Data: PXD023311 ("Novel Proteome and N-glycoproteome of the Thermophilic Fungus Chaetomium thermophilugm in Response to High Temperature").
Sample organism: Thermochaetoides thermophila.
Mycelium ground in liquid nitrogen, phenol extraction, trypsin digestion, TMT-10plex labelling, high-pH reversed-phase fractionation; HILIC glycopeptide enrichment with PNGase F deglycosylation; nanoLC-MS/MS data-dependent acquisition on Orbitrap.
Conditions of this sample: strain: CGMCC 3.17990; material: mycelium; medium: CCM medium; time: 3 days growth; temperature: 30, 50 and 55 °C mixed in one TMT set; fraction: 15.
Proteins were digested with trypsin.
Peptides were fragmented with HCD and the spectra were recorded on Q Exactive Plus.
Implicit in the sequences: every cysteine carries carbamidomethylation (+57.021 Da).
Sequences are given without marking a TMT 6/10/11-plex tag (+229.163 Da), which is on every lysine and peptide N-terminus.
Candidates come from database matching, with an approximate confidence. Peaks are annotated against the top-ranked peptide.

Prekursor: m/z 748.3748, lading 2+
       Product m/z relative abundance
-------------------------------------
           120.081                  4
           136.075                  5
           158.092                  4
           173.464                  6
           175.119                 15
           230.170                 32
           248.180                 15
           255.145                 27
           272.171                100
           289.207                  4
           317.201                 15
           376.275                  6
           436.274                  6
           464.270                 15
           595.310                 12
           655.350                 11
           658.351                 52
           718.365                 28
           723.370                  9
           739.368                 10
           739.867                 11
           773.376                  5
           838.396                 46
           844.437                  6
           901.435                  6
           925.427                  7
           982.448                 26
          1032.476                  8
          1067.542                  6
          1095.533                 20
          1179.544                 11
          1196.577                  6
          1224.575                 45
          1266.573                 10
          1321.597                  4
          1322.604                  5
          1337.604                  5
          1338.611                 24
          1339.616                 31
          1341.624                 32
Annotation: y1 +R at 175.12, y2 +P at 272.17, y6 at 658.35, y7 +D at 773.38, y8 +Q at 901.44, y9 +M at 1032.48, y10 +F at 1179.54, b1 +S at 317.20, b2 +F at 464.27, b3 +M at 595.31, b4 +Q at 723.37, b5 +D at 838.40, b6 +S at 925.43, b7 +G at 982.45, b8 +L at 1095.53, b9 +E at 1224.58, y1-NH3 at 158.09, y2-NH3 at 255.15, a1 at 289.21, a2 at 436.27, a8 at 1067.54, a9 at 1196.58, parent-H2O^2 at 739.37, parent-NH3^2 at 739.87, immonium F at 120.08, tag ion at 230.17
Rank 1: SFMQDSGLEPR - high
Mods: only the fixed ones
Monoisotopic mass: 1494.7340 Da
Precursor error: +0.7 ppm
Share of listed intensity explained: 73%
Bonds covered: 10 of 10
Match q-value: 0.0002
Order not fixed by the main ion series: none